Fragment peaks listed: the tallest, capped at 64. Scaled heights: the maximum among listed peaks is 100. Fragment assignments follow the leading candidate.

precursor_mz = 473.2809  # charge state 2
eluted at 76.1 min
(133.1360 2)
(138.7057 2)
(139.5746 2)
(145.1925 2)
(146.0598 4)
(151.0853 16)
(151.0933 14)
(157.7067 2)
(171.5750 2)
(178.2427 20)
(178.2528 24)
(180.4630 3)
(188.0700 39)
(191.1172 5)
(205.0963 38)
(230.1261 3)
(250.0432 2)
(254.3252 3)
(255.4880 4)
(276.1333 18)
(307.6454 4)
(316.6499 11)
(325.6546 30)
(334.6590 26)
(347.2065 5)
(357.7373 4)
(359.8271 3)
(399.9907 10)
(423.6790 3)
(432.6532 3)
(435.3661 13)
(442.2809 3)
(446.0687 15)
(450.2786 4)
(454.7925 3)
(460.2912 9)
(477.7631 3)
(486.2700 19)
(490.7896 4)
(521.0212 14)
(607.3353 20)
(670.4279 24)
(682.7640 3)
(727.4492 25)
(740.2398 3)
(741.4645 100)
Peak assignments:
a2	191.1172
y1	205.0963
y2	276.1333
b3	347.2065
b4-H2O	442.2809
b4	460.2912
y4	486.2700
b6	670.4279
y6	727.4492
b7	741.4645
ID: FAKIPLAW
Posterior probability: 99%
Elemental formula: C49H72N10O9 | Monoisotopic mass: 944.5484 Da | Intensity explained: 44% | Backbone bonds with an ion: 5 of 7 | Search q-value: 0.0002 | Protein match: Carbohydrate sulfotransferase 12 (CHST12, Q9NRB3) | Location: 381-388 | Stretches of unproven order: F1-A2, P5-L6

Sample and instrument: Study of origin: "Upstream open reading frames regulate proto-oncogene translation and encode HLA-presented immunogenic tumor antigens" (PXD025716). The sample originates from Homo sapiens. Recorded for this sample: material: CD34-enriched hematopoietic progenitor cells from mobilized blood; clinical group: benign (no hematological malignancy); extract: HLA class I peptides (W6/32 immunoaffinity); method: nano-LC-MS/MS, Orbitrap Fusion Lumos, CID, positive. Digestion: none; peptides measured without protease treatment. Acquired with CID fragmentation.